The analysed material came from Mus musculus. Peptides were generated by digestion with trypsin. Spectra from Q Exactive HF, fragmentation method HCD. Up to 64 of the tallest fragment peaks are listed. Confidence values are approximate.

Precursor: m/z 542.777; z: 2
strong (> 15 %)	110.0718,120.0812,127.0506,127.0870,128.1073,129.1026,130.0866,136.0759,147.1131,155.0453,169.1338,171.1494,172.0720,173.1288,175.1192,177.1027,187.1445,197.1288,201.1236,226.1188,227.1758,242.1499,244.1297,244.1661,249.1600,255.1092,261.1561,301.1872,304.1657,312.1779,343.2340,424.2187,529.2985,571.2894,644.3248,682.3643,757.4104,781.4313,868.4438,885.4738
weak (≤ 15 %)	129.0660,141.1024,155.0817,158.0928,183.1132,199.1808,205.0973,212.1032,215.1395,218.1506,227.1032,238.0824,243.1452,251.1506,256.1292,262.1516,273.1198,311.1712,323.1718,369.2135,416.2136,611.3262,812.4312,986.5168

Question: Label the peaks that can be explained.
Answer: 147.1131 -> y1 +K | 261.1561 -> y2 +N | 424.2187 -> y3 +Y | 571.2894 -> y4 +F | 812.4312 -> y6 +LQ | 172.0720 -> b2 +GN | 273.1198 -> b3 +T | 129.1026 -> y1-H2O | 130.0866 -> y1-NH3 | 243.1452 -> y2-H2O | 244.1297 -> y2-NH3 | 155.0453 -> b2-NH3 | 255.1092 -> b3-H2O | 120.0812 -> imm. F | 136.0759 -> imm. Y

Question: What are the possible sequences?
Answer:
1. GNTLQFYNK (confident)
Looks chimeric with: VTQLDLDGPK (2+, m/z 543.30): 201.1236 -> b2 | 244.1661 -> y2 | 301.1872 -> y3 | 416.2136 -> y4 | 529.2985 -> y5 | 644.3248 -> y6 | 757.4104 -> y7 | 885.4738 -> y8 | 986.5168 -> y9